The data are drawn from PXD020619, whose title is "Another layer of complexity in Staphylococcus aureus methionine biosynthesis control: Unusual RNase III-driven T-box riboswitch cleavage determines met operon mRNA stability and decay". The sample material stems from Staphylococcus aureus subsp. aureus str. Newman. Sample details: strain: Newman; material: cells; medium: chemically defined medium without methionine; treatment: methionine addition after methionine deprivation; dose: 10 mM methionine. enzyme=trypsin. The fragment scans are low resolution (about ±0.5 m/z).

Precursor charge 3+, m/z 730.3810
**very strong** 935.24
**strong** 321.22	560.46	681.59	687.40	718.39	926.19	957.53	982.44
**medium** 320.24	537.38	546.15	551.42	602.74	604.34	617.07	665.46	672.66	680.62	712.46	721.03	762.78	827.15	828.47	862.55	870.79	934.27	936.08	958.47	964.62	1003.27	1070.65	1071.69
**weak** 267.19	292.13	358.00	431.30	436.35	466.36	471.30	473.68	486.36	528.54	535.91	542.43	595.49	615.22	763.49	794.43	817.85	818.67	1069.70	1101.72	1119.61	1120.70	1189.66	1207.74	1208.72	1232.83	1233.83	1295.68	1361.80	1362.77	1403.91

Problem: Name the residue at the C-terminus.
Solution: Residue: arginine (R).

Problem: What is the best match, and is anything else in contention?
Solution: ER(+10)GITINTSHIEYQTDK(+8)R(+10)
Probability correct: 0.98
Not ruled out: none in contention

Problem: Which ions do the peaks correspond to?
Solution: y(2)+ at 321.22 | y(3)+ at 436.35 | y(4)+ at 537.38 | y(5)+ at 665.46 | y(6)+ at 828.47 | y(7)+ at 957.53 | y(8)+ at 1070.65 | y(9)+ at 1207.74 | y(9)++ at 604.34 | y(14)++ at 862.55 | y(17)+++ at 687.40 | b(4)+ at 466.36 | b(7)+ at 794.43 | b(9)+ at 982.44 | b(10)+ at 1119.61 | b(10)++ at 560.46 | b(11)+ at 1232.83 | b(11)++ at 617.07 | b(12)+ at 1361.80 | b(12)++ at 681.59 | b(14)++ at 827.15 | b(16)++ at 935.24 | b(17)++ at 1003.27 | y(9)-H2O++ at 595.49 | b(9)-H2O+ at 964.62 | b(10)-H2O++ at 551.42 | b(16)-H2O++ at 926.19 | y(7)+ iso1 at 958.47 | y(8)+ iso1 at 1071.69 | b(10)+ iso1 at 1120.70 | y(9)+ iso1 at 1208.72 | b(11)+ iso1 at 1233.83 | b(12)+ iso1 at 1362.77

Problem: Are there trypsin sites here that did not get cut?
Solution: Zero missed sites.